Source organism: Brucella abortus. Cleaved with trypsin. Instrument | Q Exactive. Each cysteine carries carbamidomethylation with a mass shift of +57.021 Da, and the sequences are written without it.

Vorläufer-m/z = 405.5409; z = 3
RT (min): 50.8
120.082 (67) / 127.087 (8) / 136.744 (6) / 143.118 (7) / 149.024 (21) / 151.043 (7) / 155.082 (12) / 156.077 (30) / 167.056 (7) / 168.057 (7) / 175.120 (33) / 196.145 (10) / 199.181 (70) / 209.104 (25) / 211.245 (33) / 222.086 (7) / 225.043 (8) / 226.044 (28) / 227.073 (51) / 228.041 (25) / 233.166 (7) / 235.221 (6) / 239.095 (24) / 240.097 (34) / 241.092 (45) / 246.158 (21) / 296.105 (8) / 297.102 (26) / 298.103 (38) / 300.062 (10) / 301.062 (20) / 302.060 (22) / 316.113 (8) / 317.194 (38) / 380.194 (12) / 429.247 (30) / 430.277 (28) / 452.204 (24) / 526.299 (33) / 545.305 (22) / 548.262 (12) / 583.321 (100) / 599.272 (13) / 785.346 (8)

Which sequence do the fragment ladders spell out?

A neutral mass of 1213.601 Da follows from the precursor at m/z 405.5409 with charge 3+.

y fragments, read from the C-terminus, starting with one water and one proton (19.018):
y1 175.120: +156.102 = R
y2 246.158: +71.038 = A
y3 317.194: +71.036 = A
y4 430.277: +113.083 = L/I
y5 545.305: +115.028 = D
MH+ - last y ion: 669.30 = a gap of unknown composition

b ions read from the N-terminal end; the starting point is a proton (1.007):
b2 209.104: +208.097 = a gap that could be A + H
b4 452.204: +243.100 = a gap that could be D + Q, or E + N, or G + W
b5 599.272: +147.068 = F
b ion 785.346: +186.074 = a gap that could be W, or A + D, or E + G

Given the precursor mass, the b ion at 599.272 and the y ion at 545.305 break bonds that are 71.04 apart: A

Sequence with mass gaps: {208.097}{243.100}FADLAAR. Each L may be isoleucine.

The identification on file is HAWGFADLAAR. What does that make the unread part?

HA accounts for the 208.097 gap (calc. 208.096).
WG accounts for the 243.100 gap (calc. 243.101).
Its calculated mass is 1213.599 Da, and the precursor gives 1213.601.

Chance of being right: 0.99
Assigned peaks: 120.082 = imm F, 317.194 = y3, 175.120 = y1, 430.277 = y4, 209.104 = b2, 452.204 = b4, 545.305 = y5, 246.158 = y2, 599.272 = b5, 785.346 = b7